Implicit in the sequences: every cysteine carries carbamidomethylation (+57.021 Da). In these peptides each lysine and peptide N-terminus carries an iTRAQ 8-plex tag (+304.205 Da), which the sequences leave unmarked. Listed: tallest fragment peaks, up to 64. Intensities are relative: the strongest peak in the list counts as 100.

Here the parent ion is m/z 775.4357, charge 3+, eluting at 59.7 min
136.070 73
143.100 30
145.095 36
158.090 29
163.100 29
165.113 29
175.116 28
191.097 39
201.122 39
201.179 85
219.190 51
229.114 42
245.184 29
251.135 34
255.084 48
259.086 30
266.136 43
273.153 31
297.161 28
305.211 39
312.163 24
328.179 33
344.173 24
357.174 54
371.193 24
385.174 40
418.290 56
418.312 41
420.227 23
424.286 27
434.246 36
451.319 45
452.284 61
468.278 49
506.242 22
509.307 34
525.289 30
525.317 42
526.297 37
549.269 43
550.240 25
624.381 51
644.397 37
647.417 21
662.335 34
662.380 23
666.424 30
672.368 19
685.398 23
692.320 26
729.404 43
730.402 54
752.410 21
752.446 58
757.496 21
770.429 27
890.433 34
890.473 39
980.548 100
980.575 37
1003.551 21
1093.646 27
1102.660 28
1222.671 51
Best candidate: YGVQIDIEVLDLLDTASR 0.99
Monoisotopic mass: 2323.2578 Da
Explained intensity: 28%
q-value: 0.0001
Protein: UspA domain-containing protein (Ahy_A02g006994, A0A445AJS0)
Species: Arachis hypogaea
Measured neutral mass: 2323.285 Da
Order taken from the database: D11-L12, T15-S17
Peak assignments: 158.09 is y1-NH3 | 175.12 is y1 | 266.14 is y5-H2O²⁺ | 434.25 is y4 | 468.28 is b1 | 525.29 is b2 | 549.27 is y5 | 624.38 is b3 | 662.34 is y6 | 730.40 is y13²⁺ | 752.41 is b4 | 890.47 is y8 | 980.55 is b6 | 1003.55 is y9 | 1093.65 is b7 | 1222.67 is b8

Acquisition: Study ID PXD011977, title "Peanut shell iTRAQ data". This one is from Arachis hypogaea. Experimental condition: run type: fraction series; material: shell; extract: high-pH reversed-phase peptide fraction; itraq channels: mixed treatment conditions. Digest: trypsin. Instrument of acquisition: TripleTOF 5600.